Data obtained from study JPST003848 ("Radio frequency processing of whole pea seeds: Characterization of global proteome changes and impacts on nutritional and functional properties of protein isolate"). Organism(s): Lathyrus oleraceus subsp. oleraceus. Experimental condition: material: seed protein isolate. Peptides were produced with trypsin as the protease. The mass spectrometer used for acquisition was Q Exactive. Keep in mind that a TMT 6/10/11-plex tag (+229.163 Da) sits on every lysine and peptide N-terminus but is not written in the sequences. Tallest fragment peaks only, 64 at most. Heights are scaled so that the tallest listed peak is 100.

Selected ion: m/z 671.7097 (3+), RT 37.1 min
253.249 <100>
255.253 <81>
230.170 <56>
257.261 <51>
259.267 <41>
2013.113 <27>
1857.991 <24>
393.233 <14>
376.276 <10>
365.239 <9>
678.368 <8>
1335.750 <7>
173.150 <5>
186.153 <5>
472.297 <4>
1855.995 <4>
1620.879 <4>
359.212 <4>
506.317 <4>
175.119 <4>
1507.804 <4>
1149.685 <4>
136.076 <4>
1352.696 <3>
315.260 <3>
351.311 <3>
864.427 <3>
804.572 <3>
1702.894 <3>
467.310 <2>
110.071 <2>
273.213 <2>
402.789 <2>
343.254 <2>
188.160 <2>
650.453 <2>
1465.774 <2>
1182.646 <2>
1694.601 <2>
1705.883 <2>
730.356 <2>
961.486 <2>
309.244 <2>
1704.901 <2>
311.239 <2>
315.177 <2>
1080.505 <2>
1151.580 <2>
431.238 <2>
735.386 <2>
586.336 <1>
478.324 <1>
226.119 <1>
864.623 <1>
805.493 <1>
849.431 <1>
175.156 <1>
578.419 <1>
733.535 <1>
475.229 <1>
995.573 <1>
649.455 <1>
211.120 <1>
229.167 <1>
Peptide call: YIGDGESEEAKK
Confidence: 0.99
Could also be: -
Monoisotopic mass: 2012.1035 Da | Intensity explained: 30% | Backbone bonds with an ion: 9 of 11 | Precursor neutral mass: 2012.107 Da
Annotation:
230.17 intact tag
2013.11 parent
393.23 b1
376.28 y1
365.24 a1
678.37 b4
1335.75 y8
1620.88 y11
506.32 b2
1507.80 y10
1149.69 y6
136.08 immonium Y
864.43 b6
804.57 y3
467.31 y4++
402.79 y3++
1080.51 b8
735.39 b5
478.32 a2
733.54 y2